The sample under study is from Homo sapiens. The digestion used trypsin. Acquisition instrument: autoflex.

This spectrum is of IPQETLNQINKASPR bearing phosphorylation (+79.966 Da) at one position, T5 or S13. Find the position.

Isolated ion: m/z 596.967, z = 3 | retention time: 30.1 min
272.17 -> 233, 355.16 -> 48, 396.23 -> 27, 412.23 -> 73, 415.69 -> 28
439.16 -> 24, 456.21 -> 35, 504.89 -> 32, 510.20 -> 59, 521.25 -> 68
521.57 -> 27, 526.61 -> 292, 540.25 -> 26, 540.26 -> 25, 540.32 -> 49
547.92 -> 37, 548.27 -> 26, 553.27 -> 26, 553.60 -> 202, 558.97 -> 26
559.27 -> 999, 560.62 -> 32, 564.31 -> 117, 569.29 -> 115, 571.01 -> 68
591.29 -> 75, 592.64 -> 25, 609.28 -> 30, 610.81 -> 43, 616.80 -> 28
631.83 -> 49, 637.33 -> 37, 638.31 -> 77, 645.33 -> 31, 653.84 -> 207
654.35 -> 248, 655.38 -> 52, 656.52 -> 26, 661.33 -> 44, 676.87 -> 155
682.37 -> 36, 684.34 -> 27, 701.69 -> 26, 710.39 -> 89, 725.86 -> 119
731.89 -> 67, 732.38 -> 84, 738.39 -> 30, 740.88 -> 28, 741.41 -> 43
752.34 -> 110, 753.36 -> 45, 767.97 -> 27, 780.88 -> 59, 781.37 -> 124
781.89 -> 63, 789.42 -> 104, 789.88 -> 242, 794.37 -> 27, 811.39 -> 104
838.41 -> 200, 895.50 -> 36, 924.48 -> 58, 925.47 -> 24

The signal assigned to b_5 at 569.29, y_5 at 638.31 and y_6 at 752.34 is compatible with S13 and not with T5. S13 carries the modification: IPQETLNQINKAS[Phospho]PR.

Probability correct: 99%
Annotation:
m/z 272.17: y_2
m/z 355.16: int PQE
m/z 412.23: y_4-H3PO4
m/z 439.16: y_3
m/z 456.21: int PQET
m/z 510.20: y_4
m/z 540.32: y_5-H3PO4
m/z 559.27: y_14+++
m/z 564.31: p-H3PO4+++
m/z 569.29: b_5
m/z 591.29: p-NH3+++
m/z 610.81: y_10++
m/z 631.83: b_11-NH3++
m/z 638.31: y_5
m/z 654.35: y_6-H3PO4
m/z 661.33: y_11++
m/z 676.87: y_12-H3PO4++
m/z 682.37: b_6
m/z 710.39: b_13-H3PO4++
m/z 725.86: y_12++
m/z 740.88: y_13-H3PO4++
m/z 752.34: y_6
m/z 780.88: y_13-H2O++
m/z 781.37: y_13-NH3++
m/z 789.42: y_14-H3PO4++
m/z 789.88: y_13++
m/z 838.41: y_14++
m/z 895.50: y_8-H3PO4
m/z 924.48: b_8